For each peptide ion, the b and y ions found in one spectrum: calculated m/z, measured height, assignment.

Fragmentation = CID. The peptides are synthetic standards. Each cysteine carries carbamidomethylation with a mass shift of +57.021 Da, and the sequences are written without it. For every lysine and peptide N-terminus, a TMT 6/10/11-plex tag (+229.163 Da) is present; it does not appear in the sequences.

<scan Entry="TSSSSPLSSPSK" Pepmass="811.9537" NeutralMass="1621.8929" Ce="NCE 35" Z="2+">
<mz>331.218 376.276 418.250 463.308 472.784 505.282 559.816 560.361 592.314 603.332 646.848 647.393 679.346 734.425 776.399 847.509 889.483 944.561 976.515 1031.593 1063.547 1118.625 1205.657 1247.632 1292.690</mz>
<rel>14 22 11 6 3 17 8 96 31 3 3 48 61 52 12 8 31 100 35 29 41 21 19 9 22</rel>
<ion>"b1" "y1" "b2" "y2" "y7(2+)" "b3" "y9(2+)" "y3" "b4" "y10(2+)" "y11(2+)" "y4" "b5" "y5" "b6" "y6" "b7" "y7" "b8" "y8" "b9" "y9" "y10" "b11" "y11"</ion>
</scan>

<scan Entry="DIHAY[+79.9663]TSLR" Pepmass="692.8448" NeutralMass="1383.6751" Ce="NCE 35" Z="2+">
<mz>288.203 333.692 345.197 360.160 375.235 395.678 455.207 458.281 464.208 476.283 505.731 520.750 549.247 595.340 605.789 666.377 719.312 790.349 909.407 927.408 1010.455 1040.492 1097.487 1210.571</mz>
<rel>9 3 100 2 6 2 6 52 5 14 7 7 9 43 9 38 21 41 17 95 14 73 4 13</rel>
<ion>"y2" "b4(2+)" "b1" "y5(2+)" "y3" "y6(2+)" "b5(2+)" "b2" "y7(2+)" "y4" "b6(2+)" "y8(2+)" "b7(2+)" "b3" "b8(2+)" "b4" "y5" "y6" "b5" "y7" "b6" "y8" "b7" "b8"</ion>
</scan>

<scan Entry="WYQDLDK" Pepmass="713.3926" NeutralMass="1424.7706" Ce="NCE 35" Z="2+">
<mz>376.276 416.250 491.303 579.313 604.387 707.371 719.414 822.398 847.472 935.482 1010.536 1050.509</mz>
<rel>95 31 11 21 82 4 9 100 16 10 50 92</rel>
<ion>"y1" "b1" "y2" "b2" "y3" "b3" "y4" "b4" "y5" "b5" "y6" "b6"</ion>
</scan>

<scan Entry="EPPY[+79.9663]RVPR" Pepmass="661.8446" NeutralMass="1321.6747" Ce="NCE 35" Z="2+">
<mz>272.172 359.213 371.240 385.689 434.215 456.266 476.728 482.742 526.262 527.341 553.318 574.789 770.371 796.348 867.424 952.449 964.476 1051.517 1148.570</mz>
<rel>13 81 5 3 6 2 3 37 6 1 1 8 2 1 11 1 100 7 7</rel>
<ion>"y2" "b1" "y3" "y5(2+)" "y6(2+)" "b2" "b5(2+)" "y7(2+)" "b6(2+)" "y4" "b3" "b7(2+)" "y5" "b4" "y6" "b5" "y7" "b6" "b7"</ion>
</scan>

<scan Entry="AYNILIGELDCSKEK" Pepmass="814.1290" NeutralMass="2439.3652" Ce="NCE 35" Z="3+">
<mz>301.207 376.276 431.792 464.271 475.308 505.318 555.323 578.314 612.837 669.379 691.398 733.900 762.411 804.482 818.953 862.576 875.495 917.566 932.037 949.608 968.534 974.587 989.058 1033.056 1070.590 1103.630 1109.639 1216.714 1224.666 1331.741 1337.750 1466.792 1523.814 1636.898 1749.982</mz>
<rel>5 13 2 6 4 6 100 18 9 26 25 8 38 20 6 4 15 22 10 5 9 5 7 11 20 12 6 3 8 25 3 1 8 3 1</rel>
<ion>"b1" "y1" "y3(2+)" "b2" "y4(2+)" "y2" "y5(2+)" "b3" "y6(2+)" "y7(2+)" "b4" "y8(2+)" "y9(2+)" "b5" "y10(2+)" "y3" "y11(2+)" "b6" "y12(2+)" "y4" "b13(2+)" "b7" "y13(2+)" "b14(2+)" "y14(2+)" "b8" "y5" "b9" "y6" "b10" "y7" "y8" "y9" "y10" "y11"</ion>
</scan>

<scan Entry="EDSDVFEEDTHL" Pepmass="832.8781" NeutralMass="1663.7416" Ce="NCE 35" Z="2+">
<mz>269.161 359.213 370.208 372.164 474.240 485.235 495.232 552.746 561.272 596.262 614.278 653.775 676.299 743.321 767.331 775.367 890.389 922.436 989.457 1051.478 1104.484 1180.521 1191.516 1295.548 1306.543 1396.595</mz>
<rel>22 26 25 1 31 11 1 2 4 2 15 4 2 12 71 55 13 32 23 42 4 28 16 80 19 100</rel>
<ion>"y2" "b1" "y3" "y6(2+)" "b2" "y4" "y8(2+)" "y9(2+)" "b3" "y10(2+)" "y5" "y11(2+)" "b4" "y6" "b11(2+)" "b5" "y7" "b6" "y8" "b7" "y9" "b8" "y10" "b9" "y11" "b10"</ion>
</scan>

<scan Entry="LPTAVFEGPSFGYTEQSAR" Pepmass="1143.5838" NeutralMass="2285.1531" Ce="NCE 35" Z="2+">
<mz>333.188 343.254 461.247 541.355 590.289 612.392 650.302 691.337 711.460 714.823 788.357 837.892 854.400 858.529 911.422 923.934 972.460 987.571 1044.593 1058.490 1145.522 1228.677 1242.575 1299.596 1375.746 1428.639 1432.767 1575.707 1595.831 1674.776 1696.878 1745.813 1825.921 1846.861 1943.913</mz>
<rel>1 22 8 7 3 23 2 8 36 1 2 4 3 22 21 4 25 52 24 11 2 4 37 92 9 33 2 61 7 17 2 12 11 2 100</rel>
<ion>"y3" "b1" "y4" "b3" "y5" "b4" "y12(2+)" "y6" "b5" "y13(2+)" "y14(2+)" "y15(2+)" "y7" "b6" "y8" "y17(2+)" "y18(2+)" "b7" "b8" "y9" "y10" "b10" "y11" "y12" "b11" "y13" "b12" "y14" "b13" "y15" "b14" "y16" "b15" "y17" "y18"</ion>
</scan>

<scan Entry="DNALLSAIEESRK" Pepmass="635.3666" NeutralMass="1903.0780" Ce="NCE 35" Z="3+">
<mz>310.208 345.197 374.729 376.276 439.251 459.240 495.793 530.277 531.311 532.377 574.827 619.409 643.361 687.911 723.430 748.451 756.445 764.912 780.451 843.477 877.494 914.514 990.578 1027.599 1061.615 1148.647 1156.641 1261.731 1285.684</mz>
<rel>71 27 38 54 4 21 8 50 23 6 23 29 71 17 33 8 40 23 100 23 17 35 8 15 8 17 19 6 19</rel>
<ion>"y3(2+)" "b1" "y4(2+)" "y1" "y5(2+)" "b2" "y6(2+)" "b3" "y7(2+)" "y2" "y8(2+)" "y3" "b4" "y10(2+)" "y11(2+)" "y4" "b5" "b12(2+)" "y12(2+)" "b6" "y5" "b7" "y6" "b8" "y7" "y8" "b9" "y9" "b10"</ion>
</scan>

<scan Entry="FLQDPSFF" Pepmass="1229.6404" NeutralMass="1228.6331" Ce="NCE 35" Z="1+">
<mz>377.239 490.323 497.239 618.381 733.408 830.461 917.493 1064.561</mz>
<rel>4 5 1 9 100 1 5 23</rel>
<ion>"b1" "b2" "y4" "b3" "b4" "b5" "b6" "b7"</ion>
</scan>

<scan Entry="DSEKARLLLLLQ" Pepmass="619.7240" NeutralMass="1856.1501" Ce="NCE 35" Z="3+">
<mz>345.197 459.768 486.329 573.338 599.413 648.950 686.422 713.471 742.964 756.987 799.506 856.048</mz>
<rel>8 2 4 6 6 4 10 2 40 23 100 65</rel>
<ion>"b1" "b4(2+)" "y4" "b6(2+)" "y5" "y9(2+)" "b8(2+)" "y10(2+)" "b9(2+)" "y11(2+)" "b10(2+)" "b11(2+)"</ion>
</scan>

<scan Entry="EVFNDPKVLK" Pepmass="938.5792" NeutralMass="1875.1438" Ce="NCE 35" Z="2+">
<mz>359.213 376.276 458.281 489.360 521.873 588.428 605.350 636.408 694.403 709.942 719.393 750.945 759.476 834.419 1042.739 1157.766 1271.809 1288.730 1387.799 1418.877 1500.883 1517.946</mz>
<rel>5 6 4 5 42 2 5 1 2 1 4 6 6 95 100 3 3 1 4 4 4 2</rel>
<ion>"b1" "y1" "b2" "y2" "y5(2+)" "y3" "b3" "y7(2+)" "b8(2+)" "y8(2+)" "b4" "b9(2+)" "y9(2+)" "b5" "y5" "y6" "y7" "b7" "b8" "y8" "b9" "y9"</ion>
</scan>

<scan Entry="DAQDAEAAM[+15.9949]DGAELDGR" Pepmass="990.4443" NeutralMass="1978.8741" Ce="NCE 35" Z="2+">
<mz>345.197 347.167 416.234 460.251 544.293 589.294 659.320 660.331 717.353 718.802 730.357 832.380 859.399 930.437 979.415 1001.474 1050.452 1121.489 1148.509 1250.532 1263.536 1320.557 1321.569 1391.595 1436.596 1520.637 1564.654 1633.721 1635.692 1748.748 1805.770</mz>
<rel>11 1 4 6 8 3 70 10 100 16 8 7 26 14 1 11 5 12 3 4 49 1 35 2 4 6 1 2 9 29 2</rel>
<ion>"b1" "y3" "b2" "y4" "b3" "y5" "b4" "y6" "y7" "y14(2+)" "b5" "y8" "b6" "b7" "y9" "b8" "y10" "y11" "b9" "y12" "b10" "b11" "y13" "b12" "y14" "b13" "y15" "b14" "y16" "b15" "b16"</ion>
</scan>

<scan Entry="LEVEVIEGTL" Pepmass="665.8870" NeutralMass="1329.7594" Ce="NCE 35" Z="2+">
<mz>233.150 290.171 419.214 532.298 799.476 912.560 1041.603 1098.624</mz>
<rel>5 10 35 20 40 100 35 15</rel>
<ion>"y2" "y3" "y4" "y5" "b5" "b6" "b7" "b8"</ion>
</scan>